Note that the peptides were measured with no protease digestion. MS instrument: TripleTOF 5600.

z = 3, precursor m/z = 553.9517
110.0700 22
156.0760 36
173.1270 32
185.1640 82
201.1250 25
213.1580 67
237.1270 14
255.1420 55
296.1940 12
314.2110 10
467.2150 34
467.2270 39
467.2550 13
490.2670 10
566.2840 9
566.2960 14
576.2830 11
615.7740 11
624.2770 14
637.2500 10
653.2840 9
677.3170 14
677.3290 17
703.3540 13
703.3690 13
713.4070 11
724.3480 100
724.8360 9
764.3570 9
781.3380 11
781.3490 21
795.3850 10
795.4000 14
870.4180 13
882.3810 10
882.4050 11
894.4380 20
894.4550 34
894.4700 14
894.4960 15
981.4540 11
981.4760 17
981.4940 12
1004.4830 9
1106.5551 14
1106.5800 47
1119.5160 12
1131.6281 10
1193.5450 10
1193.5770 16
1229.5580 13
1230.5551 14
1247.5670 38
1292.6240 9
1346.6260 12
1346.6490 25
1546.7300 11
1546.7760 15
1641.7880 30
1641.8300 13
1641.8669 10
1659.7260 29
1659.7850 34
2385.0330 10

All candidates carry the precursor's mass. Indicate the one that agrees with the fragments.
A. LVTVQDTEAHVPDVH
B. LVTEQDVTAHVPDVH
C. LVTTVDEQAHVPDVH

A
Matched ions (b and y): 15 for A, 11 for B and 11 for C.

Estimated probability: 0.99
Matched peaks: 110.0700 imm. H, 156.0760 y1+, 173.1270 internal VT-CO, 185.1640 a2+, 201.1250 internal VT, 213.1580 b2+, 255.1420 y2+, 296.1940 b3-H2O+, 314.2110 b3+, 467.2270 y4+, 566.2960 y5+, 615.7740 y11-NH3++, 624.2770 y11++, 703.3540 y6+, 724.3480 y13++, 1004.4830 y9+, 1119.5160 y10+, 1193.5770 b11+, 1229.5580 y11-H2O+, 1230.5551 y11-NH3+, 1247.5670 y11+, 1346.6260 y12+, 1546.7300 y14+